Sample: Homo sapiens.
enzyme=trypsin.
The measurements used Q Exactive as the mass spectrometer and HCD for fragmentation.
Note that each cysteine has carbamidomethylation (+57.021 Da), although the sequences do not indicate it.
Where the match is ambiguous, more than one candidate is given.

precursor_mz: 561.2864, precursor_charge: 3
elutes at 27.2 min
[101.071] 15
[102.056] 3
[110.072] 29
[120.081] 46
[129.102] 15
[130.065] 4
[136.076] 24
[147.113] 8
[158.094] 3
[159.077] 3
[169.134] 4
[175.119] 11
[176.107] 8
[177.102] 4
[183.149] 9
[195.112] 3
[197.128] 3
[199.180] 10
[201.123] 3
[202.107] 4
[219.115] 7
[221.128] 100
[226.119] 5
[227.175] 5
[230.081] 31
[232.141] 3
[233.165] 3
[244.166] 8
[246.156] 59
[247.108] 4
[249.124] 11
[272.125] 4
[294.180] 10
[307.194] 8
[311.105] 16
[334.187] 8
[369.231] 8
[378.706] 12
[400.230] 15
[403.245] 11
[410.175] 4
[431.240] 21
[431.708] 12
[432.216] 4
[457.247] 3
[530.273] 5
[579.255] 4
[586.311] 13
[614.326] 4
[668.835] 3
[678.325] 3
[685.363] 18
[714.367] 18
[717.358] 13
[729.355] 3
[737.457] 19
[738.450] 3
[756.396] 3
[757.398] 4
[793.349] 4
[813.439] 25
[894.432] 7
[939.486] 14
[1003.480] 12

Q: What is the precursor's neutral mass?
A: Taking the proton mass 1.00728 off the m/z and then multiplying by 3 gives 1680.837 Da.

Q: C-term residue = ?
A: Arginine, written R.

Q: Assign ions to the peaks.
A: Imm-H at 110.072, Imm-F at 120.081, y1-NH3+ at 158.094, y1+ at 175.119, a2+ at 221.128, y2+ at 246.156, b2+ at 249.124, internal PPV at 294.180, internal PVH at 334.187, internal PPVH at 431.240, y4+ at 432.216, y5+ at 579.255, y6-CH4SO+ at 614.326, y12++ at 668.835, y6+ at 678.325, y13-CH4SO++ at 685.363, y13++ at 717.358, y7-CH4SO+ at 729.355, y7+ at 793.349, y9-CH4SO+ at 939.486, y9+ at 1003.480

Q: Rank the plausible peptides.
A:
- TFPPVHPLDVM[+15.9949]ADAR (prob. 99%)
Likely also present: YM[+15.9949]VQWPGAR/2 at m/z 562.27, with b2+ at 311.105, y4+ at 400.230, b3+ at 410.175, y5+ at 586.311, y6+ at 714.367, y7+ at 813.439